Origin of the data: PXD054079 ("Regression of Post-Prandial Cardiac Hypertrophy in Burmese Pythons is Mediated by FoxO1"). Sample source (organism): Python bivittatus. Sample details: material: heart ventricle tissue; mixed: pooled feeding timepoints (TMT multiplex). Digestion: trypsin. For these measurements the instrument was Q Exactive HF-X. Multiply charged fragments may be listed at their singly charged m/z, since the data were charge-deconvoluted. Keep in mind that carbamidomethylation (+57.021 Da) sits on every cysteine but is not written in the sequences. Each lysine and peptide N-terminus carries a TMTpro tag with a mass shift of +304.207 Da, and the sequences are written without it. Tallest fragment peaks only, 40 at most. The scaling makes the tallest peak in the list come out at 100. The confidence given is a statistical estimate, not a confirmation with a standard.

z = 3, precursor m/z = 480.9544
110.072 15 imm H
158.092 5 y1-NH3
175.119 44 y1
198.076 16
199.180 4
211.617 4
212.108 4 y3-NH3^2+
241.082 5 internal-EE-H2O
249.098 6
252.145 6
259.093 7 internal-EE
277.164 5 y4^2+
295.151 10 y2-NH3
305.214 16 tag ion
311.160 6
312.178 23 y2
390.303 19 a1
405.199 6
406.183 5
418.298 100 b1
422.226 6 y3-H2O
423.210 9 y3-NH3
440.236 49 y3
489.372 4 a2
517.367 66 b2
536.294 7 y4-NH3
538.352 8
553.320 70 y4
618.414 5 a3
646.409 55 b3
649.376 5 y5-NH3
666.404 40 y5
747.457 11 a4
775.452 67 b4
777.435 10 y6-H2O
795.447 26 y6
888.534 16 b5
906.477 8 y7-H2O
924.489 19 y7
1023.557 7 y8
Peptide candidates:
* LVEELLQHR (very strong, 99%)
Modifications: only the fixed ones
Formula: C58[13C]7H110N16[15N]2O18
Intensity explained: 92%
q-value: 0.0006